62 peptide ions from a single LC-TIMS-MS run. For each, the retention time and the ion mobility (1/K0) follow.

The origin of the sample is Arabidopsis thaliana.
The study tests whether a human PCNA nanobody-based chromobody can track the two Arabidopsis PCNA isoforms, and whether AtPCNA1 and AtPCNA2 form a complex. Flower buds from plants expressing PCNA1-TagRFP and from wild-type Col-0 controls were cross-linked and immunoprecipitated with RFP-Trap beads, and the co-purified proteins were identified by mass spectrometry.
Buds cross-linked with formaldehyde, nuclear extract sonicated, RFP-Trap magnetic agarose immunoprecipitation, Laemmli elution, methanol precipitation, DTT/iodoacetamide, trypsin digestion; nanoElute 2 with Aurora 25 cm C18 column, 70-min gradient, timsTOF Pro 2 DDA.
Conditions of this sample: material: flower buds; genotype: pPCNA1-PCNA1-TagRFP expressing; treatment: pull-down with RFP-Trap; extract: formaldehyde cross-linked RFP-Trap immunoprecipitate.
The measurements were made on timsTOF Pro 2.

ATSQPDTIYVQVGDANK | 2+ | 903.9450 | 32.4 min | 1.107
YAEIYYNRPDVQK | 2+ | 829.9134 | 22.7 min | 1.094
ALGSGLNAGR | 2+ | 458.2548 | 16.7 min | 0.806
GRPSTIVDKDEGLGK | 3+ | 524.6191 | 14.9 min | 0.847
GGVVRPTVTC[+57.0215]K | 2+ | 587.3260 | 13.3 min | 0.911
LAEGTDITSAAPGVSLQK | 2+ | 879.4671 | 39.0 min | 1.127
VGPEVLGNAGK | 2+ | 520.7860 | 22.7 min | 0.836
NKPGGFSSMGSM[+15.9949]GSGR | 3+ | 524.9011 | 13.7 min | 0.791
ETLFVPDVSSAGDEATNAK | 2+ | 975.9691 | 48.5 min | 1.153
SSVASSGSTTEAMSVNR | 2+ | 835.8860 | 16.3 min | 1.039
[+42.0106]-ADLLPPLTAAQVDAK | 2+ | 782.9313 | 72.9 min | 1.115
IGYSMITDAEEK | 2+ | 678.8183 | 35.7 min | 1.016
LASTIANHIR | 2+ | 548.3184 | 17.9 min | 0.909
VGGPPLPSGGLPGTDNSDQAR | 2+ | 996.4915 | 39.4 min | 1.145
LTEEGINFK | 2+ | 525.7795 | 29.5 min | 0.859
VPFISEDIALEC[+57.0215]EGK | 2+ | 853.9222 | 59.2 min | 1.071
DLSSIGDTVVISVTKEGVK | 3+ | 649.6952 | 66.9 min | 0.943
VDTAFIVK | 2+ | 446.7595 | 33.8 min | 0.794
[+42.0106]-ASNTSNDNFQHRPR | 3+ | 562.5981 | 12.1 min | 0.805
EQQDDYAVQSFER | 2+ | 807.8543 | 27.6 min | 1.023
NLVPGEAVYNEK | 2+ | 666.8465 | 29.1 min | 0.968
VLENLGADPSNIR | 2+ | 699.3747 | 33.2 min | 0.985
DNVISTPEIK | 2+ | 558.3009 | 30.8 min | 0.879
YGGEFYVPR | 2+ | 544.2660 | 34.1 min | 0.855
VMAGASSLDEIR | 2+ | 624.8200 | 32.3 min | 0.936
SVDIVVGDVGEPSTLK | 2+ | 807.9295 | 49.9 min | 1.047
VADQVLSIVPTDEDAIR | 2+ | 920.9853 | 60.3 min | 1.120
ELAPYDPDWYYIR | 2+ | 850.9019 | 64.2 min | 1.071
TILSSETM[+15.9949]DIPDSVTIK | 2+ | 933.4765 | 52.4 min | 1.146
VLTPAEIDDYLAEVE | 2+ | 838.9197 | 75.5 min | 1.071
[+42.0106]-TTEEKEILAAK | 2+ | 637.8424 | 29.6 min | 0.967
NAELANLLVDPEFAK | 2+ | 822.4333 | 69.5 min | 1.074
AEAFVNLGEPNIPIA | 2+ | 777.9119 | 71.7 min | 1.023
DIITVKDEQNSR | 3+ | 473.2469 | 17.8 min | 0.763
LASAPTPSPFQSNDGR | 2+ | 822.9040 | 29.7 min | 1.035
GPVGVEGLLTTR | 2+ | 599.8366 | 50.0 min | 0.908
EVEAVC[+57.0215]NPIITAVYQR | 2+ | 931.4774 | 61.6 min | 1.133
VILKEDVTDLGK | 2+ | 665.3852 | 32.6 min | 0.981
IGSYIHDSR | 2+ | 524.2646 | 14.0 min | 0.865
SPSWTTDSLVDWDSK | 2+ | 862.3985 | 59.6 min | 1.057
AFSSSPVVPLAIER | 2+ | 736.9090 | 57.4 min | 1.012
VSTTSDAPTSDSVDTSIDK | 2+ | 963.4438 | 20.2 min | 1.163
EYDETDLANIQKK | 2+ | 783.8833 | 22.5 min | 1.084
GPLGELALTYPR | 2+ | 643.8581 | 57.8 min | 0.954
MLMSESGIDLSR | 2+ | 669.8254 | 44.4 min | 0.950
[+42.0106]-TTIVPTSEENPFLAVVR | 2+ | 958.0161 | 77.0 min | 1.189
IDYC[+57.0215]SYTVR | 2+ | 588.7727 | 24.4 min | 0.888
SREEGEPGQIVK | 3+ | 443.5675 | 13.4 min | 0.764
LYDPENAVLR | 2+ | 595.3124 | 37.1 min | 0.903
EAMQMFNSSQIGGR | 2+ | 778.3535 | 38.1 min | 0.989
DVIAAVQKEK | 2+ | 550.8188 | 18.4 min | 0.912
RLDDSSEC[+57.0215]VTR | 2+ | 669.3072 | 12.3 min | 0.935
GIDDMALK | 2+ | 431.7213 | 27.4 min | 0.789
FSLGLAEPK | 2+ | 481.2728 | 44.8 min | 0.830
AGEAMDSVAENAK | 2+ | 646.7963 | 15.6 min | 0.930
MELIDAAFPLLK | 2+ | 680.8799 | 76.8 min | 0.984
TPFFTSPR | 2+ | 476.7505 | 32.9 min | 0.856
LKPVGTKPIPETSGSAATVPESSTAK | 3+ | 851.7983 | 22.5 min | 0.979
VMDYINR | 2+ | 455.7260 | 20.5 min | 0.810
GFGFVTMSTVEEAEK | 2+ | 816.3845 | 59.1 min | 1.084
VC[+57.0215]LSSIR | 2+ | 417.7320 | 22.5 min | 0.795
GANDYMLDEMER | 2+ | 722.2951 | 39.0 min | 0.980